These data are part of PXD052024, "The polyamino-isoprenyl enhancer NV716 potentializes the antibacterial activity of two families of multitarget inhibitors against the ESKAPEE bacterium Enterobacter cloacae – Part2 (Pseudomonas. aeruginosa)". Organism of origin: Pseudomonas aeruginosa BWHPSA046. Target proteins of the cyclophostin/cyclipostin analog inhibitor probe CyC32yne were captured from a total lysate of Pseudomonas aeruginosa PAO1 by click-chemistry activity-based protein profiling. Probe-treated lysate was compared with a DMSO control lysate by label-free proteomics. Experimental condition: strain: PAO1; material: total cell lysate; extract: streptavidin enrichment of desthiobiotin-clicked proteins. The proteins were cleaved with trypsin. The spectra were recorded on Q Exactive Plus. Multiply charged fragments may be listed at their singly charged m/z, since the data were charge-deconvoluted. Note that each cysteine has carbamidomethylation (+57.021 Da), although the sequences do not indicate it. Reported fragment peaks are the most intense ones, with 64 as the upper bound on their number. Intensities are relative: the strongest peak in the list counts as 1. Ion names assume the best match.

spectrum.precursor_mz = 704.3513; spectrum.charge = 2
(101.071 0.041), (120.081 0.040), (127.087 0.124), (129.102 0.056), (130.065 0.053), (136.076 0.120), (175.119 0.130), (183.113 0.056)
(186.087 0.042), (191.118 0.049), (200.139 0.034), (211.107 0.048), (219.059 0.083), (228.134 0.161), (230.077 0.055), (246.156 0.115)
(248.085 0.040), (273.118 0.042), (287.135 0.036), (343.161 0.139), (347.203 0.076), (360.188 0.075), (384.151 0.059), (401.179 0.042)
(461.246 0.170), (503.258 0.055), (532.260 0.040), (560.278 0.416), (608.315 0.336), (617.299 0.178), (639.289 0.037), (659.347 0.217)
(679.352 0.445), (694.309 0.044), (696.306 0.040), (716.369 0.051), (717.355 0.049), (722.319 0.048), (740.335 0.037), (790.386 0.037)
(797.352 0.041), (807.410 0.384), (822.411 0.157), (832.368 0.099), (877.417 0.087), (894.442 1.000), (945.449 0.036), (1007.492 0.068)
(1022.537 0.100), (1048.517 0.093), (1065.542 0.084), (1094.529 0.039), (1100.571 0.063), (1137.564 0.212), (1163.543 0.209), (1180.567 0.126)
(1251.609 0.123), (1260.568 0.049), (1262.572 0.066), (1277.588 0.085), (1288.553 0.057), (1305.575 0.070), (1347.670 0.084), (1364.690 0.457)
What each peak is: 175.119 y1+ +R, 246.156 y2+ +A, 347.203 y3+ +T, 461.246 y4+ +N, 608.315 y5+ +F, 679.352 y6+ +A, 807.410 y7+ +Q, 894.442 y8+ +S, 1065.542 y9+ +K(carb), 1180.567 y10+ +D, 228.134 b2+ +IN, 343.161 b3+ +D, 617.299 b11++, 790.386 y7-NH3+, 877.417 y8-NH3+, 1048.517 y9-NH3+, 1163.543 y10-NH3+, 1277.588 y11-NH3+, 211.107 b2-NH3+, 200.139 a2+, 230.077 internal ND, 287.135 internal DK(carb), 401.179 internal NDK(carb), 101.071 imm Q, 120.081 imm F
Best hit: INDK(carb)SQAFNTAR
Estimated confidence: high, 90%
PTMs: carbamylation on K4
Elemental formula: C58H94N20O21
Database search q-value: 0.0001